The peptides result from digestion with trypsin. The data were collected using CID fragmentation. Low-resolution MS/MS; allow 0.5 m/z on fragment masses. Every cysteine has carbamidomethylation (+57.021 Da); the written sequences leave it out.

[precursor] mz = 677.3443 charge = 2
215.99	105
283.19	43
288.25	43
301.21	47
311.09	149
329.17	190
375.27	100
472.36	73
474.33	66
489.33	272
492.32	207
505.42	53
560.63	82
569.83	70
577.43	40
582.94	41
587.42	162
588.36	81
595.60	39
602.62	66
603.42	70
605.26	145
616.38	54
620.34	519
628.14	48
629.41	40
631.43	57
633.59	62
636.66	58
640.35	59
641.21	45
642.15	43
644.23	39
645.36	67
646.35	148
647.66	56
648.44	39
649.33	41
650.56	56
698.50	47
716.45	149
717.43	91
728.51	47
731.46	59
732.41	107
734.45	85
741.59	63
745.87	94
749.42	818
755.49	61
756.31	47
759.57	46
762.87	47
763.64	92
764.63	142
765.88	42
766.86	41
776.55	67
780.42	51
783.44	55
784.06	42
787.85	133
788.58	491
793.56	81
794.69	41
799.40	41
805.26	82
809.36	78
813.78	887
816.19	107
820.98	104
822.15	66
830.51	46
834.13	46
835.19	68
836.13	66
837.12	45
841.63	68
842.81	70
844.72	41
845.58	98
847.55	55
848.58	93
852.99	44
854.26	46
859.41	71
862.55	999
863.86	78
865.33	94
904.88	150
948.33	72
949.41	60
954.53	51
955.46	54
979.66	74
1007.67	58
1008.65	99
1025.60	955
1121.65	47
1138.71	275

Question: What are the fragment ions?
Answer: 288.25 y(2), 375.27 y(3), 489.33 y(4), 620.34 y(5), 749.42 y(6), 862.55 y(7), 1025.60 y(8), 1138.71 y(9), 329.17 b(3), 492.32 b(4), 605.26 b(5), 734.45 b(6), 865.33 b(7), 472.36 y(4)-NH3, 731.46 y(6)-H2O, 732.41 y(6)-NH3, 1121.65 y(9)-NH3, 474.33 b(4)-H2O, 587.42 b(5)-H2O, 716.45 b(6)-H2O, 301.21 a(3), 577.43 a(5), 311.09 b(3)-H2O or y(5)²⁺

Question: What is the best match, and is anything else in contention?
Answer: NTLYLEMNSLR (near certain)